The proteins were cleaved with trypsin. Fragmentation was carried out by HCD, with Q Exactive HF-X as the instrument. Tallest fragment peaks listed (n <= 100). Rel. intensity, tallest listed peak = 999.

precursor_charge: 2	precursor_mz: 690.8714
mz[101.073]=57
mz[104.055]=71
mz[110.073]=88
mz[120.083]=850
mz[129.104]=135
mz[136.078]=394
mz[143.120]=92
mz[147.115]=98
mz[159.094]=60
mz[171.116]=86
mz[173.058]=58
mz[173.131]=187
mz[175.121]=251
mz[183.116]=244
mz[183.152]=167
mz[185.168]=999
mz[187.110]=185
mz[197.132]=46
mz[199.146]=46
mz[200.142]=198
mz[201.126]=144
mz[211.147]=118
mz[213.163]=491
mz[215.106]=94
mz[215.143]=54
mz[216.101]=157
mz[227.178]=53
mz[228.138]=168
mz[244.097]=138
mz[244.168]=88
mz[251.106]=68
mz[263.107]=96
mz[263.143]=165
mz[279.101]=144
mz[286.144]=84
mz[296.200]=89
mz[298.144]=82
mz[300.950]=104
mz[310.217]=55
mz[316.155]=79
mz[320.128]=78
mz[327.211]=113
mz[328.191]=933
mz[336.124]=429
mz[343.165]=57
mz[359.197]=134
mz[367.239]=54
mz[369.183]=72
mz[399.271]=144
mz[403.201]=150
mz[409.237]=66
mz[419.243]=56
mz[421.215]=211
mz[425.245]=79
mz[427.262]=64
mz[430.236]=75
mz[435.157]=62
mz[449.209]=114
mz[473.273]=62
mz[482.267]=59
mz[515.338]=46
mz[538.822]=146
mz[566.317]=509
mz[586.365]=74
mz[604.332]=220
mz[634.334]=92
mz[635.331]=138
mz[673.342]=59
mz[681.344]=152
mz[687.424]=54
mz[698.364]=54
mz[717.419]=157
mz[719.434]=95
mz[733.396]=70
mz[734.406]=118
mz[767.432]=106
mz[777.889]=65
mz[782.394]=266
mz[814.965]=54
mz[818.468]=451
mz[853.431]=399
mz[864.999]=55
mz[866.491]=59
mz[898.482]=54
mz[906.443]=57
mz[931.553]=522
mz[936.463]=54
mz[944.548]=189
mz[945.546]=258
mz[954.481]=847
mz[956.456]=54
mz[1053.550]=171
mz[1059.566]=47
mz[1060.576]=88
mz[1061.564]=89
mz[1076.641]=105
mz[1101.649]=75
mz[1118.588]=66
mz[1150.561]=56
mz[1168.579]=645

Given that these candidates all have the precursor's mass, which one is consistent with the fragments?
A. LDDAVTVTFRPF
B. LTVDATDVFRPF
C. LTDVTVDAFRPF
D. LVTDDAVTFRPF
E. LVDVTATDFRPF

E fits best. Matched b and y ion counts: 4 for A, 5 for B, 5 for C, 6 for D and 12 for E.

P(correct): 99%
Fragment matches: y2 (263.143), y3 (419.243), y4 (566.317), y5 (681.344), y6 (782.394), y7 (853.431), y8 (954.481), y9 (1053.550), y10 (1168.579), y11^2+ (634.334), b2 (213.163), b3 (328.191), b4 (427.262), y8-H2O (936.463), y10-H2O (1150.561), a2 (185.168), internal VT-CO (173.131), internal VT-H2O (183.116), internal VD-CO (187.110), internal VT (201.126), internal VD (215.106), internal DF (263.107), internal DVT-H2O (298.144), internal DVT (316.155), imm(F) (120.083)